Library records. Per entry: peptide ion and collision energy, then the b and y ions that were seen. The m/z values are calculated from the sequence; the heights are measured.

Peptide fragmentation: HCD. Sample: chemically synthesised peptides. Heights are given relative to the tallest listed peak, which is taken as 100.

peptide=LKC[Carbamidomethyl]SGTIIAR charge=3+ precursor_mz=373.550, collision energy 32
[
m/z 359.240: 100 <y3>
m/z 246.156: 52 <y2>
m/z 175.119: 47 <y1>
m/z 472.324: 26 <y4>
m/z 647.318: 7 <b6>
m/z 242.186: 4 <b2>
m/z 717.425: 4 <y7>
m/z 402.217: 3 <b3>
m/z 573.372: 3 <y5>
m/z 877.456: 3 <y8>
m/z 180.124: 2 <y3^2+>
m/z 503.279: 2 <y9^2+>
m/z 546.270: 2 <b5>
m/z 236.666: 1 <y4^2+>
]

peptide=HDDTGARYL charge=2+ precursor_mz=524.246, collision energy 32
[
m/z 910.427: 100 <y8>
m/z 795.400: 59 <y7>
m/z 680.373: 49 <y6>
m/z 253.093: 45 <b2>
m/z 579.325: 12 <y5>
m/z 368.120: 11 <b3>
m/z 377.167: 10 <b7^2+>
m/z 458.699: 7 <b8^2+>
m/z 132.102: 4 <y1>
m/z 295.165: 4 <y2>
m/z 469.168: 3 <b4>
m/z 526.189: 3 <b5>
m/z 597.226: 3 <b6>
m/z 451.266: 2 <y3>
m/z 522.303: 1 <y4>
]

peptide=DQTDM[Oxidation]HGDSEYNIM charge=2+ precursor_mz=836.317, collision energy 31
[
m/z 1132.385: 100 <b10>
m/z 1409.491: 82 <b12>
m/z 244.093: 61 <b2>
m/z 1295.448: 49 <b11>
m/z 263.142: 44 <y2>
m/z 761.791: 33 <b13^2+>
m/z 705.249: 30 <b12^2+>
m/z 916.310: 28 <b8>
m/z 648.228: 23 <b11^2+>
m/z 150.058: 22 <y1>
m/z 744.262: 22 <b6>
m/z 566.696: 18 <b10^2+>
m/z 1003.342: 14 <b9>
m/z 345.140: 10 <b3>
]

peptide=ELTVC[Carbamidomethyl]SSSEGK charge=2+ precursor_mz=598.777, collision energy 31
[
m/z 754.304: 100 <y7>
m/z 954.420: 43 <y9>
m/z 594.273: 37 <y6>
m/z 853.372: 29 <y8>
m/z 243.134: 16 <b2>
m/z 204.134: 9 <y2>
m/z 507.241: 9 <y5>
m/z 344.182: 8 <b3>
m/z 377.655: 7 <y7^2+>
m/z 420.209: 7 <y4>
m/z 147.113: 5 <y1>
m/z 427.190: 5 <y8^2+>
m/z 333.177: 4 <y3>
m/z 477.713: 3 <y9^2+>
]

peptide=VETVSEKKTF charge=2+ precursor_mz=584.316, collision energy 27
[
m/z 470.261: 100 <y8^2+>
m/z 939.515: 93 <y8>
m/z 739.398: 74 <y6>
m/z 229.118: 70 <b2>
m/z 534.782: 47 <y9^2+>
m/z 330.166: 34 <b3>
m/z 501.777: 32 <b9^2+>
m/z 838.467: 32 <y7>
m/z 267.134: 26 <y2>
m/z 901.499: 26 <b8>
m/z 523.324: 15 <y4>
m/z 395.229: 11 <y3>
m/z 652.366: 9 <y5>
m/z 1068.557: 9 <y9>
m/z 166.086: 8 <y1>
m/z 419.737: 5 <y7^2+>
m/z 370.203: 4 <y6^2+>
m/z 429.234: 4 <b4>
m/z 1002.547: 4 <b9>
m/z 516.266: 3 <b5>
m/z 773.404: 3 <b7>
m/z 451.253: 2 <b8^2+>
m/z 645.309: 2 <b6>
]

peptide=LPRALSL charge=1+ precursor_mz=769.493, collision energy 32
[
m/z 656.409: 100 <y6>
m/z 559.356: 23 <y5>
m/z 367.245: 17 <b3>
m/z 638.398: 9 <b6>
m/z 551.366: 6 <b5>
m/z 438.282: 4 <b4>
m/z 211.144: 3 <b2>
m/z 219.134: 2 <y2>
]

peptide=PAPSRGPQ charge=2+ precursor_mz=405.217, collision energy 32
[
m/z 641.337: 100 <y6>
m/z 712.374: 34 <y7>
m/z 321.172: 25 <y6^2+>
m/z 169.097: 20 <b2>
m/z 544.284: 19 <y5>
m/z 244.129: 10 <y2>
m/z 147.076: 8 <y1>
m/z 301.151: 3 <y3>
]

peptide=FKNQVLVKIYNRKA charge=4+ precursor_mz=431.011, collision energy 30
[
m/z 552.848: 100 <y9^2+>
m/z 496.306: 89 <y8^2+>
m/z 446.772: 69 <y7^2+>
m/z 764.441: 55 <y6>
m/z 525.323: 44 <y13^3+>
m/z 602.382: 37 <y10^2+>
m/z 518.272: 29 <b4>
m/z 892.536: 26 <y7>
m/z 617.341: 15 <b5>
m/z 276.171: 14 <b2>
m/z 723.433: 12 <y12^2+>
m/z 259.640: 9 <b4^2+>
m/z 382.724: 8 <y6^2+>
m/z 482.624: 8 <y12^3+>
m/z 368.901: 7 <y9^3+>
m/z 488.294: 7 <y4>
m/z 651.357: 6 <y5>
m/z 666.411: 6 <y11^2+>
m/z 991.605: 5 <y8>
]

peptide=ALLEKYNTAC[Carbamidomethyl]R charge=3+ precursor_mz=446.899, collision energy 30
[
m/z 784.341: 100 <y6>
m/z 456.721: 77 <y7^2+>
m/z 577.785: 74 <y9^2+>
m/z 621.277: 59 <y5>
m/z 521.243: 39 <y8^2+>
m/z 185.128: 37 <b2>
m/z 912.436: 32 <y7>
m/z 507.234: 21 <y4>
m/z 406.187: 20 <y3>
m/z 175.119: 16 <y1>
m/z 335.150: 12 <y2>
m/z 634.327: 10 <y10^2+>
m/z 1041.478: 6 <y8>
m/z 254.121: 1 <y4^2+>
]

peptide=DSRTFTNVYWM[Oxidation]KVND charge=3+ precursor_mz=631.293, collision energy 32
[
m/z 822.374: 100 <b7>
m/z 921.442: 48 <b8>
m/z 808.366: 32 <y6>
m/z 475.251: 29 <y4>
m/z 622.286: 25 <y5>
m/z 607.283: 17 <b5>
m/z 248.088: 16 <y2>
m/z 708.331: 15 <b6>
m/z 1084.506: 13 <b9>
m/z 134.045: 12 <y1>
m/z 461.225: 12 <b8^2+>
m/z 971.429: 12 <y7>
m/z 411.691: 11 <b7^2+>
m/z 404.687: 9 <y6^2+>
m/z 486.218: 6 <y7^2+>
m/z 354.669: 5 <b6^2+>
m/z 359.167: 5 <b3>
m/z 822.896: 5 <b13^2+>
m/z 347.156: 4 <y3>
m/z 460.215: 4 <b4>
m/z 203.066: 2 <b2>
m/z 635.796: 2 <b10^2+>
m/z 773.361: 2 <b12^2+>
m/z 879.917: 1 <b14^2+>
]